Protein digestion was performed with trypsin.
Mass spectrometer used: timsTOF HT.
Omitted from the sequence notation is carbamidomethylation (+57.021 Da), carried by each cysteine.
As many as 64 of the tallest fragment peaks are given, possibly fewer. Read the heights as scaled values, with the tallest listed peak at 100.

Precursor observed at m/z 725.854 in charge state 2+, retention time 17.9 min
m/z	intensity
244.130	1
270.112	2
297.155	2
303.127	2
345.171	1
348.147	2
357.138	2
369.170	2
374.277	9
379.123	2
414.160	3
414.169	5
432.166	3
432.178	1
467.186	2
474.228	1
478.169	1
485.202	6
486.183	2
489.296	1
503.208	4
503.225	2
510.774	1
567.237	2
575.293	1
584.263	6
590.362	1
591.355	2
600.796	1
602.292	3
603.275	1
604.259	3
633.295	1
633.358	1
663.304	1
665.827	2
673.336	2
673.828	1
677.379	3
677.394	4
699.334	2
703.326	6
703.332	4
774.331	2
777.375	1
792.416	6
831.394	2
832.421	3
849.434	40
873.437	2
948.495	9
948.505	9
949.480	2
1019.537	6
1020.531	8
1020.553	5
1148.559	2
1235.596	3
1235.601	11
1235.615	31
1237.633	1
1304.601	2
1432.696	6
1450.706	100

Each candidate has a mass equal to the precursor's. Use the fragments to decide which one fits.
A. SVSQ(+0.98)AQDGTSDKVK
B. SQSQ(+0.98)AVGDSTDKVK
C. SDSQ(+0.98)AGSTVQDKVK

B

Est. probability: 98%
Fragment matches:
m/z 244.130: internal DK
m/z 303.127: b3+
m/z 374.277: y3+
m/z 414.160: b4-H2O+
m/z 432.178: b4+
m/z 485.202: b5-H2O+
m/z 486.183: b5-NH3+
m/z 489.296: y4+
m/z 503.208: b5+
m/z 584.263: b6-H2O+
m/z 590.362: y5+
m/z 603.275: b12++
m/z 673.336: y13-H2O++
m/z 673.828: y13-NH3++
m/z 677.379: y6+
m/z 774.331: b8+
m/z 792.416: y7+
m/z 832.421: y8-NH3+
m/z 849.434: y8+
m/z 948.495: y9+
m/z 1019.537: y10+
m/z 1020.531: y10+ M+1
m/z 1148.559: y11+
m/z 1235.615: y12+
m/z 1304.601: b13+
m/z 1450.706: prec+